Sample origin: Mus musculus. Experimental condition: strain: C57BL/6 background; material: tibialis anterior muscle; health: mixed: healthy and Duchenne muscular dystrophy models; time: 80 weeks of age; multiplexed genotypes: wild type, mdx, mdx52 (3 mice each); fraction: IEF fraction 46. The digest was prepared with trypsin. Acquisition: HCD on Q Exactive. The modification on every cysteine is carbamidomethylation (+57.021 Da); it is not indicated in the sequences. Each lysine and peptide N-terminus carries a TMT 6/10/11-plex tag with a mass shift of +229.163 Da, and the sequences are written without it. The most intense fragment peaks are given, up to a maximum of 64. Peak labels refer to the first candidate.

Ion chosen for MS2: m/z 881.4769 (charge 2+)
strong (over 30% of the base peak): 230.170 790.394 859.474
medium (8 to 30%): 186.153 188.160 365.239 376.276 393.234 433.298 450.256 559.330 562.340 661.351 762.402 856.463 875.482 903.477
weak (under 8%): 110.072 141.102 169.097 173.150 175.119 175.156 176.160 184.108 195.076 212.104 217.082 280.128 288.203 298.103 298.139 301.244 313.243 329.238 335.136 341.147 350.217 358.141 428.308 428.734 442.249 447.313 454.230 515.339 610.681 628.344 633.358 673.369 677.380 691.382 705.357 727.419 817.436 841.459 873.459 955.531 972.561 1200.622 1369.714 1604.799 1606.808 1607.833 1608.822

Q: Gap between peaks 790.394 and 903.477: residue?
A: Between the peaks lies a gap of 113.083, matching leucine or isoleucine (L/I), for which the residue mass is 113.084.

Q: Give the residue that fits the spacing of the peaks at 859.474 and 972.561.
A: The match is leucine or isoleucine (L/I): gap 113.087, residue mass 113.084.

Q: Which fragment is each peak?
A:
- 376.276: y1+ +K
- 433.298: y2+ +G
- 562.340: y3+ +E
- 691.382: y4+ +E
- 859.474: y6+ +PA
- 972.561: y7+ +L
- 1369.714: y11+
- 393.234: b1+ +Y
- 450.256: b2+ +G
- 661.351: b4+ +PN
- 790.394: b5+ +E
- 903.477: b6+ +L
- 673.369: y4-H2O+
- 841.459: y6-H2O+
- 955.531: y7-NH3+
- 365.239: a1+
- 633.358: a4+
- 762.402: a5+
- 875.482: a6+
- 141.102: int(PA-CO)
- 169.097: int(PA)
- 184.108: int(PN-CO)
- 212.104: int(PN)
- 280.128: int(PAE-H2O)
- 298.139: int(PAE)
- 341.147: int(PNE)
- 454.230: int(PNEL)
- 230.170: cleaved tag

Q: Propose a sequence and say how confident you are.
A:
1. YGPNELPAEEGK	99%

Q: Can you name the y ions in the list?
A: y1, y2, y3, y4, y6, y7 and y11.

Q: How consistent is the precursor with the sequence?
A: Calculation gives m/z 881.4748, hence an error of +2.4 ppm.

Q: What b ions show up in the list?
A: b1, b2, b4, b5 and b6.

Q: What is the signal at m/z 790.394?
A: The signal at m/z 790.394 corresponds to b5+, namely the first 5 residues (YGPNE), charge 1+.